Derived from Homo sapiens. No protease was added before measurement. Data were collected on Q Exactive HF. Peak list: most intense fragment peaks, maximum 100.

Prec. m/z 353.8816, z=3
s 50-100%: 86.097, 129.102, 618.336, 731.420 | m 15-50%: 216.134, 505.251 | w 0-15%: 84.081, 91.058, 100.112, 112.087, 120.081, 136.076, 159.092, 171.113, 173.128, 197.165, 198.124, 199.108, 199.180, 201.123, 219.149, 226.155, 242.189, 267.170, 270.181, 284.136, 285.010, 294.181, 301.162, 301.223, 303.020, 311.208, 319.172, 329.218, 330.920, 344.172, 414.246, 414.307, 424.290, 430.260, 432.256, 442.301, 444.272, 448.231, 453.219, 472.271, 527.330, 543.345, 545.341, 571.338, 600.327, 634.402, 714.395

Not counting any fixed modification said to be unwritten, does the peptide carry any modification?
No reportable modification.

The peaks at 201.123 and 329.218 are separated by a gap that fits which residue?
A gap of 128.095 fits lysine (K), residue mass 128.095.

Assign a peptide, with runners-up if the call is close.
ISKILGSRW [0.99]

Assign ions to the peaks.
84.081 is K-NH3 immonium, 86.097 is L/I immonium, 112.087 is R-NH3 immonium, 159.092 is W immonium, 171.113 is LG internal, 173.128 is a2, 198.124 is SK-H2O internal, 201.123 is b2, 216.134 is SK internal, 301.162 is y5-NH3++, 301.223 is a3, 311.208 is b3-H2O, 329.218 is b3, 344.172 is y2-NH3, 414.246 is LGSR internal, 414.307 is a4, 424.290 is b4-H2O, 430.260 is y7++, 442.301 is b4, 448.231 is y3, 505.251 is y4, 600.327 is y5-H2O, 618.336 is y5, 714.395 is y6-NH3, 731.420 is y6

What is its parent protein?
Transcription factor SOX-13 (SOX13, Q9UN79), residues 454 to 462; the same sequence is also encoded elsewhere (other genes: 2).